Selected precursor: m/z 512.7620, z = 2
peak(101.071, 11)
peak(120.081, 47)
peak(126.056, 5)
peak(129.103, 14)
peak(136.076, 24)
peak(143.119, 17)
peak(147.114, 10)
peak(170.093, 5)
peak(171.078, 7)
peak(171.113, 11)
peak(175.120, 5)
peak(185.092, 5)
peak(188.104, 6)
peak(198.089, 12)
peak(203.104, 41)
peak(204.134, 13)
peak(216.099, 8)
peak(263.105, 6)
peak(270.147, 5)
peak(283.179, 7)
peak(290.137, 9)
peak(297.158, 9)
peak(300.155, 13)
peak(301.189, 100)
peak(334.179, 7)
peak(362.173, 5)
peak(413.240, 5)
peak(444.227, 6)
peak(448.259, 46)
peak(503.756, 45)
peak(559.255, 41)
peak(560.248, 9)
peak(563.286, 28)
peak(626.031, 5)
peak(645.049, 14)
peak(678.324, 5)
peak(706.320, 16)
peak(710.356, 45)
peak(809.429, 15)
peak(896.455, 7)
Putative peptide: QSVFDFPGK 0.99
Mods: none; Molecular formula: C48H69N11O14; Monoisotopic mass: 1023.5025 Da; Share of listed intensity explained: 73%; Backbone bonds with an ion: 8 of 8; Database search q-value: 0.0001; Organism: Acididesulfobacillus acetoxydans; Precursor neutral mass: 1023.509 Da; Order taken from the database: none
Assignments: y1 147.114, y2 204.134, y3 301.189, y4 448.259, y5 563.286, y6 710.356, y7 809.429, y8 896.455, b2 216.099, y1-H2O 129.103, y3-H2O 283.179, b2-H2O 198.089, b3-H2O 297.158, b4-H2O 444.227, b5-H2O 559.255, b6-H2O 706.320, a1 101.071, a2 188.104, prec-H2O++ 503.756, FD internal 263.105, SVF internal 334.179, VFD internal 362.173, immonium F 120.081

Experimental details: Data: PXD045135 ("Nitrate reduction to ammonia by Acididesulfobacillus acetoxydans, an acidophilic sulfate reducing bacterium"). Material from Acididesulfobacillus acetoxydans was analysed. The sample was digested using trypsin. The instrument was Orbitrap Exploris 480, and the fragmentation method was HCD.